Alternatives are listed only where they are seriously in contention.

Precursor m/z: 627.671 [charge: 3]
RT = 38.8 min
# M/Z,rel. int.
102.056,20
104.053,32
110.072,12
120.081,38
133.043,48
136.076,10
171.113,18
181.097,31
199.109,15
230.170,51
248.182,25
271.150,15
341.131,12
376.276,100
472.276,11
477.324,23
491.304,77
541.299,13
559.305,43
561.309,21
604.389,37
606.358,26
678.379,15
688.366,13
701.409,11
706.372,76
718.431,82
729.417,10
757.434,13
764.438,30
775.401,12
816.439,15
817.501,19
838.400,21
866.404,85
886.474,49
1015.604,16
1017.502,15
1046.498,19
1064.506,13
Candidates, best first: {"(tmt)-NQSFC(cam)PTVNLDK(tmt)": "very high"}
Modifications: a TMT 6/10/11-plex tag on the N-terminus, carbamidomethylation on C5 and a TMT 6/10/11-plex tag on K12; Calculated mass: 1879.9868 Da; Precursor neutral mass: 1879.991 Da; Order not shown by the fragments: N1-Q2, P6-T7
Peak assignments: y(1) (376.276); b(5) (866.404); y(4) (718.431); y(2) (491.304); b(4) (706.372); whole tag (230.170); Imm-C(cam) (133.043); b(3) (559.305); Imm-F (120.081); y(3) (604.389); int. PT-H2O (181.097); b(7)-H2O (1046.498); y(5) (817.501); int. PT-CO (171.113); y(7) (1015.604); int. PT (199.109); a(4) (678.379); b(7) (1064.506); b(3)-H2O (541.299); b(4)-H2O (688.366); y(4)-NH3 (701.409); b(2) (472.276)

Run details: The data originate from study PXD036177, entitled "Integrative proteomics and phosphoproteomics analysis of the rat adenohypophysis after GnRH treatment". The sample material stems from Rattus norvegicus. Recorded for this sample: material: adenohypophysis; multiplexed conditions: negative control and GnRH (gonadorelin) treated. Digest: trypsin. Mass spectrometer: Q Exactive HF. Fragmentation method: HCD.